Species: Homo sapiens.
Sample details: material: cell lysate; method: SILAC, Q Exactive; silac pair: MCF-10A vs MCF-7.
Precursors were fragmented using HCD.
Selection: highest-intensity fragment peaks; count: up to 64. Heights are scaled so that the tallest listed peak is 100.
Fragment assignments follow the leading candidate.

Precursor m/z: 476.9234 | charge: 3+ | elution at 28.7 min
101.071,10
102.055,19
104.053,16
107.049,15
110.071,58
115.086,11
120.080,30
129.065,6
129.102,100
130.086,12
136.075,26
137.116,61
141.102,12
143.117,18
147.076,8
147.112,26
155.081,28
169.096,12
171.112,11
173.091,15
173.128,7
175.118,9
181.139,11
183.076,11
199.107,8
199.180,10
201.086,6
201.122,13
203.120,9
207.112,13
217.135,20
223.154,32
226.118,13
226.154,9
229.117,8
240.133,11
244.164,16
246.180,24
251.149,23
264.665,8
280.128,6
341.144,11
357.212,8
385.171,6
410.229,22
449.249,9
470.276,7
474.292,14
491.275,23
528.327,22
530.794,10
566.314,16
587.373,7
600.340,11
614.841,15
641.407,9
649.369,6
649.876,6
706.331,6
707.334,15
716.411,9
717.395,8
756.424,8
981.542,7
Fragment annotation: 147.112 y1 +K, 246.180 y2 +V, 474.292 y4 +VE, 587.373 y5 +I, 716.411 y6 +E, 530.794 y9²⁺ +SEK, 566.314 y10²⁺ +A, 614.841 y11²⁺ +P, 410.229 y11³⁺, 201.086 b2 +EA, 129.102 y1-H2O, 130.086 y1-NH3, 357.212 y3-H2O, 183.076 b2-H2O, 280.128 b3-H2O, 102.055 a1, 173.091 a2
Leading candidate: EAPASEKEIVEVK
Conf.: near certain
Formula: C62H105N15O23
Calculated mass: 1427.7508 Da
Share of listed intensity explained: 32%
From protein: High mobility group nucleosome-binding domain-containing protein 5 (HMGN5, P82970)
Protein positions: 89-101
Species: Homo sapiens
Measured neutral mass: 1427.748 Da